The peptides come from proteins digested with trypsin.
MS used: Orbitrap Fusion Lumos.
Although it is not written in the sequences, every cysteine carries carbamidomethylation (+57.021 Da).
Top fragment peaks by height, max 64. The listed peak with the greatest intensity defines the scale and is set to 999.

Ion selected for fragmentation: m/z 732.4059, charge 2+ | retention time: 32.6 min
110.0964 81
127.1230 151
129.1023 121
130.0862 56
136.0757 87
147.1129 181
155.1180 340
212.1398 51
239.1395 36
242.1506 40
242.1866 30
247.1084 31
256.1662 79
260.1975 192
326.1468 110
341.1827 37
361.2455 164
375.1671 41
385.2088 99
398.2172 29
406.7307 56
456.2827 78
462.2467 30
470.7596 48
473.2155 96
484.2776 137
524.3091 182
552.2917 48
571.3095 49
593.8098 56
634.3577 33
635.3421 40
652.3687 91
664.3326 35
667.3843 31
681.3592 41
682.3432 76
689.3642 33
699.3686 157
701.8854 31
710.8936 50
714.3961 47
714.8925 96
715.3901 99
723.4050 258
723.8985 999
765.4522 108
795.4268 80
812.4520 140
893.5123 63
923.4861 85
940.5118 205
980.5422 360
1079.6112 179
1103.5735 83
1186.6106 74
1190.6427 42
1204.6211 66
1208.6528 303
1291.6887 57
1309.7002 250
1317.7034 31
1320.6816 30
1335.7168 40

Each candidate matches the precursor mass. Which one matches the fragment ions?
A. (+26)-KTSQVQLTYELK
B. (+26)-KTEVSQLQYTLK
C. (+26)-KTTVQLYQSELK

The answer is B, (+26)-KTEVSQLQYTLK. Tally of matched b and y ions: 8 for A, 25 for B and 9 for C.

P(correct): 0.90
Peak assignments: 147.1129 (y1), 260.1975 (y2), 361.2455 (y3), 524.3091 (y4), 652.3687 (y5), 765.4522 (y6), 893.5123 (y7), 980.5422 (y8), 1079.6112 (y9), 1208.6528 (y10), 1309.7002 (y11), 155.1180 (b1), 256.1662 (b2), 385.2088 (b3), 484.2776 (b4), 571.3095 (b5), 699.3686 (b6), 812.4520 (b7), 406.7307 (b7++), 940.5118 (b8), 470.7596 (b8++), 1103.5735 (b9), 552.2917 (b9++), 1204.6211 (b10), 1317.7034 (b11), 129.1023 (y1-H2O), 130.0862 (y1-NH3), 242.1866 (y2-H2O), 634.3577 (y5-H2O), 635.3421 (y5-NH3), 1190.6427 (y10-H2O), 1291.6887 (y11-H2O), 239.1395 (b2-NH3), 681.3592 (b6-H2O), 682.3432 (b6-NH3), 341.1827 (b6-H2O++), 795.4268 (b7-NH3), 398.2172 (b7-NH3++), 923.4861 (b8-NH3), 462.2467 (b8-NH3++), 1186.6106 (b10-H2O), 593.8098 (b10-H2O++), 127.1230 (a1), 456.2827 (a4), 723.4050 (p-H2O++), 723.8985 (p-NH3++), 242.1506 (int. QL), 136.0757 (Imm-Y)